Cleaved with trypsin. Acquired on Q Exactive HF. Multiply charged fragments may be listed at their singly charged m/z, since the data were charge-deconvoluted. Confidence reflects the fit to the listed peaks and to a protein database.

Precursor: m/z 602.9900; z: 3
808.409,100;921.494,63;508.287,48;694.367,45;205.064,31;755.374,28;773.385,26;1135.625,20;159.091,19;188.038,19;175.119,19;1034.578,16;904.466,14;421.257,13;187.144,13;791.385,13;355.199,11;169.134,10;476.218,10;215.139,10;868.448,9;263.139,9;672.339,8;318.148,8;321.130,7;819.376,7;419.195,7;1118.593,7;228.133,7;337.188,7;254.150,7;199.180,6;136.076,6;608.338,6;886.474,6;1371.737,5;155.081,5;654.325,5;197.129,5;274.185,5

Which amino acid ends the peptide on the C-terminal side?
R, that is, arginine.

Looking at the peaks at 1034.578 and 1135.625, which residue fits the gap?
The distance between the peaks is 101.047, which fits the residue mass of threonine (T), 101.048.

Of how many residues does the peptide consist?
Length: 16 residues.

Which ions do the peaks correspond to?
ion	m/z
y1	175.119
y2	274.185
y3	421.257
y4	508.287
y5	694.367
y6	808.409
y7	921.494
y8	1034.578
y9	1135.625
b2	205.064
b3	318.148
b4	419.195
b5	476.218
b7	672.339
b8	773.385
b9	886.474
y6-NH3	791.385
y7-NH3	904.466
y9-NH3	1118.593
y12-NH3	1371.737
b3-CH4SO	254.150
b4-CH4SO	355.199
b7-CH4SO	608.338
b7-H2O	654.325
b8-H2O	755.374
internal-GP	155.081
internal-PV-CO	169.134
internal-LT-CO	187.144
internal-PV	197.129
internal-LT	215.139
internal-LN	228.133
immonium W	159.091

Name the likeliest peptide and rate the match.
GM[Oxidation]LTGPVTILNWSFVR
Certainty: confident, 99%

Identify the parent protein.
5-methyltetrahydropteroyltriglutamate--homocysteine methyltransferase 1 (MS1, O50008), residues 556 to 571 (other genes whose proteins hold it: 9).